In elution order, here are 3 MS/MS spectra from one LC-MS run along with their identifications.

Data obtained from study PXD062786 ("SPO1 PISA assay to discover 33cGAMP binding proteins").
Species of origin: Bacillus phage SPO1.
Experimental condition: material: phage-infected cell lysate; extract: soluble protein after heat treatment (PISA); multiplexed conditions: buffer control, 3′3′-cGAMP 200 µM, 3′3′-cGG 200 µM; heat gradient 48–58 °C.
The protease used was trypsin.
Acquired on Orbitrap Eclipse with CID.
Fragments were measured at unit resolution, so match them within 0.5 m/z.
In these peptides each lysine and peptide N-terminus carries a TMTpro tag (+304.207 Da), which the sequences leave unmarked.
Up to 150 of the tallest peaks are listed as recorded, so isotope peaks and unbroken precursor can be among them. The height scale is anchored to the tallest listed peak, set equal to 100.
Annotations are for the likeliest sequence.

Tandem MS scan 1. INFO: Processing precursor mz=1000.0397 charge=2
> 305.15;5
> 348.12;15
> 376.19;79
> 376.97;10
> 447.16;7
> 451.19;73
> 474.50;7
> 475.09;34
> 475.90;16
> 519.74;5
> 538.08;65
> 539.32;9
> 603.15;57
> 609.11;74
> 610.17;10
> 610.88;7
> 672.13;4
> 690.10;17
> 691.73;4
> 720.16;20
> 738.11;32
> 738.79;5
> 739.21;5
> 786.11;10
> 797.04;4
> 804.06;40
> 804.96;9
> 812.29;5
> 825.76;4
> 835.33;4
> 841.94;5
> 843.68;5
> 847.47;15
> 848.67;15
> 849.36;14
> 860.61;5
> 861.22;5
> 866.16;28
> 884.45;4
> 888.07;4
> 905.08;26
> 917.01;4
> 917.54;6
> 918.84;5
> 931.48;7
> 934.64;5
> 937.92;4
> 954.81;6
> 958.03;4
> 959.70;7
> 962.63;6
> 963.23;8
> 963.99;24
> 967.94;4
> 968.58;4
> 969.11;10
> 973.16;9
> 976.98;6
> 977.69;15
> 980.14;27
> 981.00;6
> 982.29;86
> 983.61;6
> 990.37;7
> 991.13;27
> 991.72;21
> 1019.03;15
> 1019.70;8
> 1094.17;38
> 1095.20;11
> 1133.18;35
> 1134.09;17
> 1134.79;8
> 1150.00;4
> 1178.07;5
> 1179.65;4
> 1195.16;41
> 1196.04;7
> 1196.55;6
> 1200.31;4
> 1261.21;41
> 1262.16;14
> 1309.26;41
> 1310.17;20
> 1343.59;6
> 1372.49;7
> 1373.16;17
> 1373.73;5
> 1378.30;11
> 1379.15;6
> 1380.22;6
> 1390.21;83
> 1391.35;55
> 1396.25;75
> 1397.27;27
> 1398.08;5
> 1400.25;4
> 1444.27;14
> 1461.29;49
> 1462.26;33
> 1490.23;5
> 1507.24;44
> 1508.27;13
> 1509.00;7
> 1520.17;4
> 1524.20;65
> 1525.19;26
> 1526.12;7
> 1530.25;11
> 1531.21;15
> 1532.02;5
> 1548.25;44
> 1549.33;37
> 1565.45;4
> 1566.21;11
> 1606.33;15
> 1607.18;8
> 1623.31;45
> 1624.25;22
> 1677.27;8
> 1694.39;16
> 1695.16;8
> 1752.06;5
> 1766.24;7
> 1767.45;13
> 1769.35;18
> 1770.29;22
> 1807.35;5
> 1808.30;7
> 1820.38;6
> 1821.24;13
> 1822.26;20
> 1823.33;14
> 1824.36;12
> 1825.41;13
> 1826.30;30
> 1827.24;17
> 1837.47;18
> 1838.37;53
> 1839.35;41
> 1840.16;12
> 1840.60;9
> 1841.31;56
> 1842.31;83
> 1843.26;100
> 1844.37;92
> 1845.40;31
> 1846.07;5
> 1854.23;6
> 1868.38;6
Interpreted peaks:
y(1) +K 451.19
y(2) +S 538.08
y(3) +A 609.11
y(4) +E 738.11
y(5) +Q 866.16
y(6) +N 980.14
y(7) +N 1094.17
y(8) +T 1195.16
y(9) +N 1309.26
y(10) +S 1396.25
y(12)++ +VQ 812.29
b(2) +AV 475.09
b(3) +Q 603.15
b(4) +S 690.10
b(5) +N 804.06
b(6) +T 905.08
b(8) +NN 1133.18
b(9) +Q 1261.21
b(10) +E 1390.21
b(11) +A 1461.29
y(6)-NH3 963.23
y(10)-H2O 1378.30
y(12)-NH3 1606.33
b(4)-H2O 672.13
b(5)-H2O 786.11
b(6)-NH3 888.07
b(10)-NH3 1373.16
b(11)-NH3 1444.27
b(12)-H2O 1530.25
y(3) M+1 610.17
b(5) M+1 804.96
y(6) M+1 981.00
y(7) M+1 1095.20
b(8) M+1 1134.09
y(8) M+1 1196.04
b(9) M+1 1262.16
y(9) M+1 1310.17
y(10)-H2O M+1 1379.15
b(10) M+1 1391.35
y(10) M+1 1397.27
b(11) M+1 1462.26
y(12)-NH3 M+1 1607.18
Sequences that fit:
- AVQSNTNNQEASK, probability 99%
PTMs: only the fixed ones; Calculated monoisotopic mass: 1998.0627 Da

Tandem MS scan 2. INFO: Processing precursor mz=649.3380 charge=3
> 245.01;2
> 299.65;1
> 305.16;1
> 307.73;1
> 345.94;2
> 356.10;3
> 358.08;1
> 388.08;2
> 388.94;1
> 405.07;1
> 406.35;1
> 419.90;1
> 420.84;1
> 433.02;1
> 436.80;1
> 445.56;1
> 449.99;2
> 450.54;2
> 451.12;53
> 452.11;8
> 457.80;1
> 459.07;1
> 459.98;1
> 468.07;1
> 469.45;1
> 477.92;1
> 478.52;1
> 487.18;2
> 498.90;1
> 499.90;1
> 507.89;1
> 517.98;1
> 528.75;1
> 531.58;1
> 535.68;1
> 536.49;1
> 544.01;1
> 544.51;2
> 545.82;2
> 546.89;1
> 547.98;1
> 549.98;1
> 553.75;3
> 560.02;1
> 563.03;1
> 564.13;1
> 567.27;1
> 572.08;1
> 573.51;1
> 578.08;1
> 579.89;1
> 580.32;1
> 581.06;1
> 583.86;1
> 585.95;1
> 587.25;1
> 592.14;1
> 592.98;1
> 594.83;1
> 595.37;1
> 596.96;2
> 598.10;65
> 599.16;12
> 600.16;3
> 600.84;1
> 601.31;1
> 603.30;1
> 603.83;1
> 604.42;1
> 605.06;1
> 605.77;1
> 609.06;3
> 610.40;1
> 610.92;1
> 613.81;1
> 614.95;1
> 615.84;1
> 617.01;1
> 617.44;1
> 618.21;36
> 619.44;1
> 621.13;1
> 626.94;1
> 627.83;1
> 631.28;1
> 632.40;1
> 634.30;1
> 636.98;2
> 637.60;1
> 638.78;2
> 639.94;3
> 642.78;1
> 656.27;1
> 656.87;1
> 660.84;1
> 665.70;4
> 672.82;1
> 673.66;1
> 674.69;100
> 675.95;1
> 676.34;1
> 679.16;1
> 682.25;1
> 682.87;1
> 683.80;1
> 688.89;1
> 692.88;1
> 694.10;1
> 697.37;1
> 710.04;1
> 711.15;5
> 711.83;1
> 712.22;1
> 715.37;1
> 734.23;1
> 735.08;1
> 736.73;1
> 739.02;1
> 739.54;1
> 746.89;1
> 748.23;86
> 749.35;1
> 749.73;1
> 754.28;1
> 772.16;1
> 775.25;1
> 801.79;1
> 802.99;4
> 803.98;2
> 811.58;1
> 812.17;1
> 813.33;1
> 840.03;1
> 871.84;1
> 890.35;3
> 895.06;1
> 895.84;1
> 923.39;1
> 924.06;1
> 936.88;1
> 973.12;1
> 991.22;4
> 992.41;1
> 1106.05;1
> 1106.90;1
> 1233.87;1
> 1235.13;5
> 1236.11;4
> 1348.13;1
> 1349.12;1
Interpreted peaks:
y(1) +K 451.12
y(2) +F 598.10
y(3)++ +L 356.10
b(3) +YGD 639.94
b(4) +Y 802.99
b(5) +S 890.35
b(6) +T 991.22
b(7)++ +D 553.75
b(8) +E 1235.13
b(8)++ 618.21
b(9)++ +L 674.69
b(10)++ +F 748.23
b(8)-H2O++ 609.06
b(9)-H2O++ 665.70
y(1) M+1 452.11
y(2) M+1 599.16
b(4) M+1 803.98
b(6) M+1 992.41
b(8) M+1 1236.11
Sequences that fit:
- YGDYSTDELFK, probability 99%
PTMs: only the fixed ones; Calculated monoisotopic mass: 1944.9966 Da

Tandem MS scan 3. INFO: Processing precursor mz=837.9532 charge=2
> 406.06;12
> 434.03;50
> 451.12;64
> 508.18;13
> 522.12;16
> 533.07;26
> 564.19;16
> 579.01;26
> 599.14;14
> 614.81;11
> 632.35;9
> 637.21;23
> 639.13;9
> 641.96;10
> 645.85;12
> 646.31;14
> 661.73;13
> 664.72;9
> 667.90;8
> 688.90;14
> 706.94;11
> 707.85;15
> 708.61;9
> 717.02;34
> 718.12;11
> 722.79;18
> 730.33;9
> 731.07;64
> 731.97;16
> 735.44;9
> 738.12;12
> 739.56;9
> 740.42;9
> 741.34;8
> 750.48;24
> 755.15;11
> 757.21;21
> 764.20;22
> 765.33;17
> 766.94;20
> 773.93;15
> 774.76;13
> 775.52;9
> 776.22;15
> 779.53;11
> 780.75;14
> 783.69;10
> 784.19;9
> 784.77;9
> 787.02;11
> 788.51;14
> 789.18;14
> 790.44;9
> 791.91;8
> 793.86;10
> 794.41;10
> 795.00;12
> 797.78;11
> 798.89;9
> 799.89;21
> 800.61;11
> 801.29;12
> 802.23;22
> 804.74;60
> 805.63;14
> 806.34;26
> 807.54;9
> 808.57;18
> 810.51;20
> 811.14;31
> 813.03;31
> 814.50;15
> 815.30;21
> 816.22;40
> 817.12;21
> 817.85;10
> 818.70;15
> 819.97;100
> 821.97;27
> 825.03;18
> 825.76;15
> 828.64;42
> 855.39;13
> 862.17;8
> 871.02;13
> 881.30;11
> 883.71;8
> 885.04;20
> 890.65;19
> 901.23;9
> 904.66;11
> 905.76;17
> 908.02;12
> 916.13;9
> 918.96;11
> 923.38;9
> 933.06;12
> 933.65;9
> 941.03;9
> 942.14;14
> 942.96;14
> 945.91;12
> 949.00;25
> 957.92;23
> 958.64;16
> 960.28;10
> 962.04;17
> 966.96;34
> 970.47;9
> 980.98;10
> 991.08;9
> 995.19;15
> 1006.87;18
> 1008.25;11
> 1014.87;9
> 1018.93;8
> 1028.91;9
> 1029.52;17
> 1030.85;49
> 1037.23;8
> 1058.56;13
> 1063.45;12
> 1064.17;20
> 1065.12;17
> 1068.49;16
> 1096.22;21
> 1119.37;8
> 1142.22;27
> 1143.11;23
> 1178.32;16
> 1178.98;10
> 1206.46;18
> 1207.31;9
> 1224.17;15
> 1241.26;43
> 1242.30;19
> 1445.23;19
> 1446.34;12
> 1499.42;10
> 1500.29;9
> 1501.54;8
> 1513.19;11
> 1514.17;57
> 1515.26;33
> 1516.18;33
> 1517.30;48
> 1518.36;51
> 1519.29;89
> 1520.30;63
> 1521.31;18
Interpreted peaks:
y(3) +YLR 451.12
y(4) +Q 579.01
y(9) 1142.22
y(10) +V 1241.26
b(1) +E 434.03
b(2) +V 533.07
b(3) +L 646.31
b(4) +A 717.02
b(7) +SYE 1096.22
a(1) 406.06
parent-H2O++ 828.64
b(4) M+1 718.12
y(9) M+1 1143.11
y(10) M+1 1242.30
Sequences that fit:
- EVLASYEQYLR, probability 95%
PTMs: only the fixed ones; Calculated monoisotopic mass: 1673.8949 Da